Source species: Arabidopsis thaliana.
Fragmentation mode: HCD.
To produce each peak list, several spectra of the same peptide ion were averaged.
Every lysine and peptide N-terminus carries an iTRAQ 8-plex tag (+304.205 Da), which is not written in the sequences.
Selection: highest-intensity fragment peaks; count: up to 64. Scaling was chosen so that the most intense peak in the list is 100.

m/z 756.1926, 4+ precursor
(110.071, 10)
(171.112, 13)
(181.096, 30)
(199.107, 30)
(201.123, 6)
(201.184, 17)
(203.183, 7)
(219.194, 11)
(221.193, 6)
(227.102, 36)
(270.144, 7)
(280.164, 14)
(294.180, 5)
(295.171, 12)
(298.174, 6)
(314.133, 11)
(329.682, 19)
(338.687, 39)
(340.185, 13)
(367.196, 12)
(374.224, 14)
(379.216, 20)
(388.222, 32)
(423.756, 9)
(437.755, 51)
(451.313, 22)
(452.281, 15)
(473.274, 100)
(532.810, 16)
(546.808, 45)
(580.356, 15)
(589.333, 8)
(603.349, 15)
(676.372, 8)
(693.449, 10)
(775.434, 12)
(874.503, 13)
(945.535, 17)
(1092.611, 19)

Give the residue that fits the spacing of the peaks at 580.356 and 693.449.
gap=113.093; residue=leucine or isoleucine (L/I); residue mass=113.084

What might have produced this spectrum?
FHSVVAFLPTVSTVLSPEIIEK, very strong, 99%

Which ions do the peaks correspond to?
ion	m/z
b6++	473.274
b5++	437.755
b7++	546.808
b3++	338.687
PE internal	227.102
b4++	388.222
PT internal	199.107
PT-H2O internal	181.096
y1	451.313
b4-H2O++	379.216
b3-H2O++	329.682
b7	1092.611
b6	945.535
b1	452.281
y2	580.356
b8++	603.349
PTV-H2O internal	280.164
PEI internal	340.185
VA internal	171.112
b5	874.503
b2++	295.171
b4	775.434
SPE internal	314.133
y3	693.449
imm(H)	110.071
b2	589.333
b3	676.372
TV internal	201.123
PTV internal	298.174

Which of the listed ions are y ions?
y1, y2 and y3.